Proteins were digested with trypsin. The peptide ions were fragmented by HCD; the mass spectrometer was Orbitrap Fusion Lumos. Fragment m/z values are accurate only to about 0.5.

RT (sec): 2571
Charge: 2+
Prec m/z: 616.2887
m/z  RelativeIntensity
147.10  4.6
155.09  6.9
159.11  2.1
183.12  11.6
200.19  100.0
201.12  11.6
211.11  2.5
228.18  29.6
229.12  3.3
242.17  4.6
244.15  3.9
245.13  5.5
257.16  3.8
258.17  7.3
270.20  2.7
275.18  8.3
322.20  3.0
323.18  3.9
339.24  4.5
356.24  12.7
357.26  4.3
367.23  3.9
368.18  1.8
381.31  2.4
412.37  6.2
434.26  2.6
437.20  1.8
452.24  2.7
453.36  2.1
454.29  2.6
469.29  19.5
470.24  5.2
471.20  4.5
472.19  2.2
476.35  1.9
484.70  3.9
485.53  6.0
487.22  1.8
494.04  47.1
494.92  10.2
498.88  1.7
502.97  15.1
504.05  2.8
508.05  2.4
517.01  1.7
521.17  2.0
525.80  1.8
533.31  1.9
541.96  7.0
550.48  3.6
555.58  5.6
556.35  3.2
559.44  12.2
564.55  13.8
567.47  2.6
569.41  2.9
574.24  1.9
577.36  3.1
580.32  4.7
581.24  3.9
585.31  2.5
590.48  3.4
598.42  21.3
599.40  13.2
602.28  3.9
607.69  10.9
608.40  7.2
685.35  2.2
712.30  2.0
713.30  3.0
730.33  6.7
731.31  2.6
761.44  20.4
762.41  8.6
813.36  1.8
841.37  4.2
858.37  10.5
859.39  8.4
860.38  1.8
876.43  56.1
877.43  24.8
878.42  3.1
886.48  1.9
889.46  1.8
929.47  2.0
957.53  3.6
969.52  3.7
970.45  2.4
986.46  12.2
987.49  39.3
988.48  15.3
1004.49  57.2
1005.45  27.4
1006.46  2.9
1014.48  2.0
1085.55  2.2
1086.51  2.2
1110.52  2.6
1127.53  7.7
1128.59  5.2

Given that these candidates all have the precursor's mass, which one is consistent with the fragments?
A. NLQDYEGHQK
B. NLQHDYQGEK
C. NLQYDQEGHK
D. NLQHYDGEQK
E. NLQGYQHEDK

Final answer: A, NLQDYEGHQK. Matches among the b and y ions: 16 for A, 9 for B, 13 for C, 10 for D and 11 for E.

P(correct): 99%
Peaks accounted for: 147.10 -> y1, 200.19 -> a2, 211.11 -> b2-NH3, 228.18 -> b2, 257.16 -> y2-H2O, 258.17 -> y2-NH3, 275.18 -> y2, 339.24 -> b3-NH3, 356.24 -> b3, 357.26 -> b3 isotope, 412.37 -> y3, 452.24 -> y4-NH3, 454.29 -> b4-NH3, 469.29 -> y4, 470.24 -> y4 isotope, 494.04 -> y8-H2O²⁺, 502.97 -> y8²⁺, 559.44 -> y9²⁺, 580.32 -> y5-H2O, 598.42 -> y5, 761.44 -> y6, 762.41 -> y6 isotope, 858.37 -> y7-H2O, 876.43 -> y7, 877.43 -> y7 isotope, 929.47 -> a8, 957.53 -> b8, 986.46 -> y8-H2O, 987.49 -> y8-NH3, 988.48 -> y8-NH3 isotope, 1004.49 -> y8, 1005.45 -> y8 isotope, 1085.55 -> b9